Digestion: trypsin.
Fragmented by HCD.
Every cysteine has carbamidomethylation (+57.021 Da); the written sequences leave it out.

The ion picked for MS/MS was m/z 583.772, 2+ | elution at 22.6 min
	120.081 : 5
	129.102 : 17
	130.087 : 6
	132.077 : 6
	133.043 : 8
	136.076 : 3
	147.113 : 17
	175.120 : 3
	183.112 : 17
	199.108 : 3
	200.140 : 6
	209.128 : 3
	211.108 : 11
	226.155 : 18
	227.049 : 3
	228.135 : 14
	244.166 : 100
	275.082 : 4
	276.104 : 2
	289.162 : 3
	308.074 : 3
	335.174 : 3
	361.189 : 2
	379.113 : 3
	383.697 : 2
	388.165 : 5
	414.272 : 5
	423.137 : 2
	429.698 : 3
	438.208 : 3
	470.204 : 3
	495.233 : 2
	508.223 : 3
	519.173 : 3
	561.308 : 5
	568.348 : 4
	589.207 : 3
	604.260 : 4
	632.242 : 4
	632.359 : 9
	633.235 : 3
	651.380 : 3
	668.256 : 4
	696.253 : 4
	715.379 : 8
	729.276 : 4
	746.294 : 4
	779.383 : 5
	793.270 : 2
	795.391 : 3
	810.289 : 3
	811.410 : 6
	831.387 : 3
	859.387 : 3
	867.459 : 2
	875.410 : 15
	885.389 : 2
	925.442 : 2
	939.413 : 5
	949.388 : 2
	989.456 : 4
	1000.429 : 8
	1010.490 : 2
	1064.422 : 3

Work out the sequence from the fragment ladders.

In neutral form, the 2+ precursor at m/z 583.772 has a mass of 1165.529 Da.

The y-ion series, read from the C-terminus, with a start of 19.018 (water plus a proton):
y1 147.113: +128.095 = K
y2 244.166: +97.053 = P
y4 414.272: +170.106 = perhaps A + V, or G + L/I (order unknown)
y5 561.308: +147.036 = M(+15.99)
y7 779.383: +218.075 = perhaps A + M(+15.99), or M + S (order unknown)
y8 939.413: +160.030 = C(+57.02)
Gap from the last y ion to MH+: 227.12 = perhaps A + R, or L/I + N, or Q + V (order unknown)

The b series goes from the N-terminus, and its starting value is a proton (1.007):
b2 228.135: +227.128 = perhaps A + R, or L/I + N, or Q + V (order unknown)
b3 388.165: +160.030 = C(+57.02)
b? 810.289: +422.124 = a gap (residues unknown)
Remaining mass between the last b ion and MH+ - H2O: 338.24 = a gap (residues unknown)

Between the cleavages of b 810.289 and y 414.272, by the precursor mass: 57.02 = G
Between the cleavages of b 810.289 and y 244.166, by the precursor mass: 113.09 = L/I

That gives {227.128}C{218.075}M[+15.9949]GLPK; these steps do not settle the rest. Any L could be I.

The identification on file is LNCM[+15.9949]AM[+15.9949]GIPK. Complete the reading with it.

LN accounts for the 227.128 gap (calc. 227.127).
M[+15.9949]A accounts for the 218.075 gap (calc. 218.073).
Whole peptide: calculated 1165.529 Da, measured 1165.529.

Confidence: very high
Annotation: y2 = 244.166 | y2-H2O = 226.155 | y1 = 147.113 | y1-H2O = 129.102 | y8-CH4SO = 875.410 | b2 = 228.135 | b2-NH3 = 211.108 | y7-CH4SO = 715.379 | immonium C(cam) = 133.043 | y1-NH3 = 130.087 | a2 = 200.140 | y5 = 561.308 | y7 = 779.383 | y4 = 414.272 | b3 = 388.165 | y8 = 939.413 | b7-CH4SO = 746.294 | internal NC = 275.082 | y6-CH4SO = 568.348 | y9-CH4SO = 989.456 | y8-CH4SO 2+ = 438.208 | b5-NH3 = 589.207 | internal CM[+15.9949] = 308.074 | b7 = 810.289 | internal CM[+15.9949]A = 379.113 | y8 2+ = 470.204 | b7-NH3 = 793.270 | internal AM[+15.9949]G = 276.104 | internal M[+15.9949]AM[+15.9949]G = 423.137